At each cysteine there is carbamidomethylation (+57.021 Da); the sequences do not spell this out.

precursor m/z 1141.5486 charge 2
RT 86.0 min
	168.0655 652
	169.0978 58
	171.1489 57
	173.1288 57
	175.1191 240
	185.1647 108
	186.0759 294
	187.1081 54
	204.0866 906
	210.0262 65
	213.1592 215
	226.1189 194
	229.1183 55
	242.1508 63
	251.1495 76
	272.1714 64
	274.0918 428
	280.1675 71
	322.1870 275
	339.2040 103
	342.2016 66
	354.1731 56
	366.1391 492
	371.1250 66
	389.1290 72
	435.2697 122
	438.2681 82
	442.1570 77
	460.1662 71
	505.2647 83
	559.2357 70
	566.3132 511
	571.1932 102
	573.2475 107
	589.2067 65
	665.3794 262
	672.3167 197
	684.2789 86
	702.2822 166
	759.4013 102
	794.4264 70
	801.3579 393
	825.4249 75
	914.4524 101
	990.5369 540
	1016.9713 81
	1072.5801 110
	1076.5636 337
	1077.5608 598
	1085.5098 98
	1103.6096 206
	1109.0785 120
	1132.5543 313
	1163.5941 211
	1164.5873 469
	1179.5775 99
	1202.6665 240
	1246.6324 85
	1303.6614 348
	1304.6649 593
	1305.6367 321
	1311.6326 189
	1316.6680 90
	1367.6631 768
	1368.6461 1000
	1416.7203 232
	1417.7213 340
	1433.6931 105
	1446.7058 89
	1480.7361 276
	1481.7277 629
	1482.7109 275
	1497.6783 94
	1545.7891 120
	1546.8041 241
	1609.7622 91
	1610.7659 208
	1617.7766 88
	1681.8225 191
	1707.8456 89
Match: IVEGSDAEIGM[+15.9949]SPWQ[+0.9840]VMLFR
Chance of being right: 0.99
Modified residues: oxidation on M11 and deamidation on Q15
Calculated monoisotopic mass: 2281.0759 Da
Mass error: +3.0 ppm
Intensity explained: 38%
Bond coverage: 15 of 19
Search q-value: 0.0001
Protein match: Prothrombin (F2, P00734)
Taxon: Homo sapiens
Residues whose order the peaks leave open: I1-V2, G4-D6, P13-W14
Fragment matches: 175.1191 (y1), 185.1647 (a2), 213.1592 (b2), 322.1870 (y2), 342.2016 (b3), 389.1290 (int(EGSD)), 435.2697 (y3), 566.3132 (y4), 665.3794 (y5), 672.3167 (b7), 794.4264 (y6), 801.3579 (b8), 914.4524 (b9), 1077.5608 (y8), 1132.5543 (precursor-H2O++), 1164.5873 (y9), 1311.6326 (y10), 1368.6461 (y11), 1417.7213 (y12-CH4SO), 1481.7277 (y12), 1610.7659 (y13), 1681.8225 (y14)

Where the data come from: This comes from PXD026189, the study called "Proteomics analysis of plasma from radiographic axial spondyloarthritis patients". Sample organism: Homo sapiens. Experimental condition: material: depleted plasma; treatment: adalimumab; clinical group: axial spondyloarthritis, non-responder. The protein sample was treated with trypsin for digestion. The instrument used was Q Exactive HF.